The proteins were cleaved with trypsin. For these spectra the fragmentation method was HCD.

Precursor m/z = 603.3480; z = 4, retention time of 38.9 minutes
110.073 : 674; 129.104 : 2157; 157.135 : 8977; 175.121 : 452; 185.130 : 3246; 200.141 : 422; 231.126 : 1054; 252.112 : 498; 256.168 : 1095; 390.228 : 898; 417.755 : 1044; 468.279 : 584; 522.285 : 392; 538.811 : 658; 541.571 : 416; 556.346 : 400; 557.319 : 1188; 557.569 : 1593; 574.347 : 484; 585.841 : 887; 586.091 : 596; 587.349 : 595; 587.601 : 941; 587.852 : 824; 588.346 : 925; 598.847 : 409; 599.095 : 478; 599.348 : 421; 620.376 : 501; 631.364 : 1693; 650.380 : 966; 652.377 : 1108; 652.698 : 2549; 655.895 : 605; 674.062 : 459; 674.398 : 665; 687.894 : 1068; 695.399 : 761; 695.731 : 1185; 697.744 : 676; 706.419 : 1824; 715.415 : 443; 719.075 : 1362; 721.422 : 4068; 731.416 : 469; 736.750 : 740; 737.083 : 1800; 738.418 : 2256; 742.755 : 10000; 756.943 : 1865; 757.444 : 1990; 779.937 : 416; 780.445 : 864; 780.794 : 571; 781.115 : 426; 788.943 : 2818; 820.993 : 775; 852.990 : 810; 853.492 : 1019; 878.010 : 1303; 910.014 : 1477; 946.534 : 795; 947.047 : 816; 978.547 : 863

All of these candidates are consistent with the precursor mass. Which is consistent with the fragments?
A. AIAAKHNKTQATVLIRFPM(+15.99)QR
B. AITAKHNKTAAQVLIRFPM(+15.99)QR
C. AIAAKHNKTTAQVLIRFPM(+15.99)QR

Best fit: C

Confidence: 0.99
Peak annotations:
y19³⁺ 742.755
a2 157.135
b2 185.130
y13²⁺ 788.943
y16³⁺ 652.698
y12²⁺ 738.418
y13-CH4SO²⁺ isotope 757.444
y13-CH4SO²⁺ 756.943
y12-CH4SO²⁺ 706.419
y19⁴⁺ isotope 557.569
y15²⁺ 910.014
y18³⁺ 719.075
y15-CH4SO²⁺ 878.010
y19⁴⁺ 557.319
y17³⁺ isotope 695.731
y10²⁺ 652.377
b3 256.168
y11²⁺ 687.894
b8²⁺ 417.755
y14²⁺ isotope 853.492
p-CH4SO⁴⁺ isotope 587.601
y9²⁺ 588.346
y20³⁺ 780.445
y16²⁺ 978.547
p-CH4SO⁴⁺ 2nd isotope 587.852
y14²⁺ 852.990
y14-CH4SO²⁺ 820.993
y17³⁺ 695.399
imm H 110.073
y8²⁺ 538.811
y11-CH4SO²⁺ 655.895
p-CH4SO⁴⁺ 587.349
b9²⁺ 468.279
y10-CH4SO²⁺ 620.376
int. HN 252.112
b6-H2O 574.347
p-NH3⁴⁺ 599.095
y1 175.121
int. AK 200.141
p-NH3⁴⁺ isotope 599.348
y13-H2O²⁺ 779.937
p-H2O⁴⁺ 598.847
y9-CH4SO²⁺ 556.346